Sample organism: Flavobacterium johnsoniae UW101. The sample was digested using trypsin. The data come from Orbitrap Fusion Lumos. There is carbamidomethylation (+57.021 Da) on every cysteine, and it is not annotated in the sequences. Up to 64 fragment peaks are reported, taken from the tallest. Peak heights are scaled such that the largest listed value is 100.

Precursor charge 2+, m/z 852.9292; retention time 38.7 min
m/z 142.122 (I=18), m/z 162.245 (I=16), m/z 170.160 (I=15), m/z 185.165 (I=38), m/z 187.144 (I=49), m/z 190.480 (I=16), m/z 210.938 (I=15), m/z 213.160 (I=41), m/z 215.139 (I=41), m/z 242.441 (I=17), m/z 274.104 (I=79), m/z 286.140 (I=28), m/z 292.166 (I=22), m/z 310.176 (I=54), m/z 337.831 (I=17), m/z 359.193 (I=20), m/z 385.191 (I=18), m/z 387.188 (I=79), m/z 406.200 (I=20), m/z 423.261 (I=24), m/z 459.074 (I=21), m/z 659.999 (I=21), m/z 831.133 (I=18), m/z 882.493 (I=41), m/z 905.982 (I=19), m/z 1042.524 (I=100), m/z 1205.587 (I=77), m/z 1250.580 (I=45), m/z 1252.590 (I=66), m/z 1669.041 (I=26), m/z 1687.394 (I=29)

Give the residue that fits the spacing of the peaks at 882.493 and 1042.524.
With a residue mass of 160.031, cysteine (C) with carbamidomethylation matches the gap of 160.031.

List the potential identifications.
ITGDLYCSSLTAIYK
Assignment confidence: 0.99
Other contenders: -

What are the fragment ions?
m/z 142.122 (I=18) n/a, m/z 162.245 (I=16) n/a, m/z 170.160 (I=15) n/a, m/z 185.165 (I=38) n/a, m/z 187.144 (I=49) a2, m/z 190.480 (I=16) n/a, m/z 210.938 (I=15) n/a, m/z 213.160 (I=41) n/a, m/z 215.139 (I=41) b2, m/z 242.441 (I=17) n/a, m/z 274.104 (I=79) int(TGD), m/z 286.140 (I=28) int(GDL), m/z 292.166 (I=22) y2-H2O, m/z 310.176 (I=54) y2, m/z 337.831 (I=17) n/a, m/z 359.193 (I=20) a4, m/z 385.191 (I=18) n/a, m/z 387.188 (I=79) b4, m/z 406.200 (I=20) n/a, m/z 423.261 (I=24) y3, m/z 459.074 (I=21) n/a, m/z 659.999 (I=21) n/a, m/z 831.133 (I=18) n/a, m/z 882.493 (I=41) y8, m/z 905.982 (I=19) n/a, m/z 1042.524 (I=100) y9, m/z 1205.587 (I=77) y10, m/z 1250.580 (I=45) n/a, m/z 1252.590 (I=66) n/a, m/z 1669.041 (I=26) n/a, m/z 1687.394 (I=29) n/a